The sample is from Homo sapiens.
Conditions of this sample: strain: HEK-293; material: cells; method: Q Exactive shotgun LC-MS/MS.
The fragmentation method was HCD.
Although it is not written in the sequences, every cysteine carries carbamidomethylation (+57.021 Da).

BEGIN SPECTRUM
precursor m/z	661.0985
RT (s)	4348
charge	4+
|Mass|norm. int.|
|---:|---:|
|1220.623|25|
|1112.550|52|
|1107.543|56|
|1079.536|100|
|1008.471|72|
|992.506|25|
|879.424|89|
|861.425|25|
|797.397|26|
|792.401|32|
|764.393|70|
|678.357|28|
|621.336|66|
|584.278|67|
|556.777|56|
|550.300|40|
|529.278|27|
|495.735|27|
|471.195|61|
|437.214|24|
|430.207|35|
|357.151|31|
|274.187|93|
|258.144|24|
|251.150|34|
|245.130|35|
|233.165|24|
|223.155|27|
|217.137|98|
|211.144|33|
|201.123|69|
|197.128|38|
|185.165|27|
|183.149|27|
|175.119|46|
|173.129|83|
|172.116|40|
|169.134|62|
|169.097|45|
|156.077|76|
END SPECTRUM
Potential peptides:
#1 HIADLAGNSEVILPVPAFNVINGGSH (confidence 0.99)
Mods: none | Formula: C118H185N33O36 | Precursor error: -0.4 ppm | Intensity explained: 62% | Backbone bonds with an ion: 16 of 25 | From protein: Alpha-enolase (ENO1, P06733) | Residues: 133-158
Fragment assignments: 879.424 -> b9, 156.077 -> y1, 1008.471 -> b10, 584.278 -> y6, 621.336 -> b6, 169.134 -> PV-CO internal, 471.195 -> y5, 556.777 -> y11 2+, 1107.543 -> b11, 1112.550 -> y11, 169.097 -> PA internal, 550.300 -> b5, 197.128 -> PV internal, 430.207 -> PAFN internal, 251.150 -> b2, 211.144 -> LP internal, 792.401 -> b8, 357.151 -> y4, 678.357 -> b7, 183.149 -> LP-CO internal, 223.155 -> a2, 495.735 -> b10-H2O 2+, 529.278 -> PAFNV internal, 797.397 -> y8, 1220.623 -> b12, 861.425 -> b9-H2O, 437.214 -> b4